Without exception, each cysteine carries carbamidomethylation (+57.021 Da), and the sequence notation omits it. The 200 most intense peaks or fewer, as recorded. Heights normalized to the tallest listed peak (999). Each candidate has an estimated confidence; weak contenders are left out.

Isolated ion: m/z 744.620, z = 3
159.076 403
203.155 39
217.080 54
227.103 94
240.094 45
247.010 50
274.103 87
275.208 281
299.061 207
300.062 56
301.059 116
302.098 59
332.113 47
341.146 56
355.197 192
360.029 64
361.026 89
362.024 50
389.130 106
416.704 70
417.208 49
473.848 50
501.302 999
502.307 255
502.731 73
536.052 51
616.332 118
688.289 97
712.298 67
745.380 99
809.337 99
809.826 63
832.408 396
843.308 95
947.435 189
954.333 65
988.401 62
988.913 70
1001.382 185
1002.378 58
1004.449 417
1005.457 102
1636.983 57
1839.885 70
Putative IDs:
1. SADDKGNES(+79.97)DEGDSEDPEKK [99%]
Modified residues: phosphorylation on S9; Elemental formula: C83H131N24O46P; Monoisotopic mass: 2230.8387 Da; Matched intensity: 78%; Bonds covered: 10 of 19; Observed mass: 2230.838 Da; Order taken from the database: S1-A2, K5-N7, E8-E11, S14-E15, P17-E18
Peak identities:
  159.076 b2
  217.080 internal SE
  227.103 internal PE
  274.103 b3
  275.208 y2
  302.098 internal ADD
  332.113 internal DSE
  355.197 internal PEK
  389.130 b4
  416.704 y7^2+
  417.208 y7^2+ 13C
  501.302 y4
  502.307 y4 13C
  502.731 y9^2+
  616.332 y5
  688.289 b7
  809.337 y15-H3PO4^2+
  809.826 y15-H3PO4^2+ 13C
  832.408 y7
  947.435 y8
  988.401 y18-H3PO4^2+
  988.913 y18-H3PO4^2+ 13C
  1001.382 b10-H3PO4
  1002.378 b10-H3PO4 13C
  1004.449 y9
  1005.457 y9 13C

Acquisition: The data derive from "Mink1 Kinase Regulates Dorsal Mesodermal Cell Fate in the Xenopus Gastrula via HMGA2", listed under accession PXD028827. organism=Xenopus tropicalis. Experimental condition: material: whole embryo lysate, soluble fraction; genotype: wild type; treatment: uninjected control; time: stage 10. What were the spectra measured on? LTQ Orbitrap Elite.